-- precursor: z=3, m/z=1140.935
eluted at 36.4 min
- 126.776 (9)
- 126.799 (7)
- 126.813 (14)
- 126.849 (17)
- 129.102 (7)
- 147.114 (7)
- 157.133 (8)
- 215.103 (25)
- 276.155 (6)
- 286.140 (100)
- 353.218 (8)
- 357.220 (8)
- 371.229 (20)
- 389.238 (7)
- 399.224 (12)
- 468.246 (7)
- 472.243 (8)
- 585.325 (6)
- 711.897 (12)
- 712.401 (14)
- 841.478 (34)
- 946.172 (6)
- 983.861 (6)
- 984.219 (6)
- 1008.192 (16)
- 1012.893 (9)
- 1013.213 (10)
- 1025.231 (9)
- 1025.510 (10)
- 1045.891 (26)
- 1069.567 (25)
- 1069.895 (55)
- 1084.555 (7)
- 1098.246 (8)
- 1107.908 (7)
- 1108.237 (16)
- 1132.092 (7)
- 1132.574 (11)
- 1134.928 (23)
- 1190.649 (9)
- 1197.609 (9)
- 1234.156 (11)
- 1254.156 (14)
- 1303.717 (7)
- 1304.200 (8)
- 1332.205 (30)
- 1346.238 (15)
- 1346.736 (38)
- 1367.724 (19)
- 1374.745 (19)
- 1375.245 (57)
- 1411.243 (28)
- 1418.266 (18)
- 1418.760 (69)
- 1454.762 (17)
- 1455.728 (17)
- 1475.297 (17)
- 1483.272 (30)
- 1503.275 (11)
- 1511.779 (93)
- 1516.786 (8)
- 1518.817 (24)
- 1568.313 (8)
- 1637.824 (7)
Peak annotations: 147.114 = y1 +K; 276.155 = y2 +E; 389.238 = y3 +I; 1197.609 = y21 2+; 1254.156 = y22 2+ +I; 1303.717 = y23 2+ +V; 1332.205 = y24 2+ +G; 1367.724 = y25 2+ +A; 1411.243 = y26 2+ +S; 1454.762 = y27 2+ +S; 1483.272 = y28 2+ +G; 1511.779 = y29 2+ +G; 1568.313 = y30 2+ +I; 1069.567 = y31 3+ +A; 1107.908 = y32 3+ +D; 215.103 = b2 +VD; 286.140 = b3 +A; 399.224 = b4 +I; 1516.786 = b30 2+; 1637.824 = b32 2+ +IE; 129.102 = y1-H2O; 371.229 = y3-H2O; 1132.092 = y20-H2O 2+; 1132.574 = y20-NH3 2+; 1503.275 = y29-NH3 2+; 1134.928 = parent-H2O 3+; 1069.895 = y31 3+ iso1; 1108.237 = y32 3+ iso1
Sequences that fit:
1. VDAIGGSSAGVIINSEVRTSSLFRGVSQEDIEK | 90%
Modifications: none
Formula: C145H242N42O53
Monoisotopic mass: 3419.7532 Da
Bond coverage: 15 of 32
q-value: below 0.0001
Taxon: Akkermansia muciniphila
Order taken from the database: I13-D30

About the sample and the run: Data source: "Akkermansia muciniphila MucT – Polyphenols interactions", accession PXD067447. Source organism: Akkermansia muciniphila ATCC BAA-835. Recorded for this sample: strain: MucT (ATCC BAA-835); material: cells; medium: basal medium; treatment: vehicle control; time: 21 h. Protein digestion was performed with trypsin. Setup: Orbitrap Exploris 480, HCD.